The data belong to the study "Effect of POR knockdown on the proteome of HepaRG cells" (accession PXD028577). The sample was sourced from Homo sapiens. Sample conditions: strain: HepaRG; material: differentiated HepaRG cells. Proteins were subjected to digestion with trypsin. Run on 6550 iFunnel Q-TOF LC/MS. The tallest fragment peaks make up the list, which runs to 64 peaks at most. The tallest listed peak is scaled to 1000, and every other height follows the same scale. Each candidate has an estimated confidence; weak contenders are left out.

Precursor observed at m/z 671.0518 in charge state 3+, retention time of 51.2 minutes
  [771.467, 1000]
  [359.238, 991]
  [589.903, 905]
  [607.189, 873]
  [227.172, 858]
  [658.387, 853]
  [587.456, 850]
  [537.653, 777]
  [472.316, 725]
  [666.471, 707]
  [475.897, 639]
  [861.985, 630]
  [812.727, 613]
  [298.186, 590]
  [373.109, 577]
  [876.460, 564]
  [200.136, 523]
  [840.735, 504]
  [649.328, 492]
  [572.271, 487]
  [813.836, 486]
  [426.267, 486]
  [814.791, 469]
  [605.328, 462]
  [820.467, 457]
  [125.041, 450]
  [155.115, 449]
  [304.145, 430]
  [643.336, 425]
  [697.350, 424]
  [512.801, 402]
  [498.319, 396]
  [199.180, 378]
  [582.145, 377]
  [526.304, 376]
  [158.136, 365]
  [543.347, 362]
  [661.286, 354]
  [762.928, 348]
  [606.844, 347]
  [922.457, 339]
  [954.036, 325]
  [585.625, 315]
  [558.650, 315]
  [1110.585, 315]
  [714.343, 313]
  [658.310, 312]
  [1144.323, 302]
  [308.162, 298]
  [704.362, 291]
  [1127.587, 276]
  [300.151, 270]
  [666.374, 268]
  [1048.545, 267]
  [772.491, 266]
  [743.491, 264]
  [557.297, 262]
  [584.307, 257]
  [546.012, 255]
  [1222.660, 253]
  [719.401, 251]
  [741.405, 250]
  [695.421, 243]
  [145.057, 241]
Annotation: y3 359.238; y4 472.316; y6 658.387; y7 771.467; b11 1127.587; y14-H2O++ 719.401; b6-H2O 666.374; b12-H2O 1222.660
Best hit: LVETLQADSGLLLDALLAR
Conf.: high
Modified residues: none; Molecular formula: C89H155N23O29; Bond coverage: 5 of 18; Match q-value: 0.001; Protein's organism: Homo sapiens; Order not shown by the fragments: L1-L11, D14-A15, L17-R19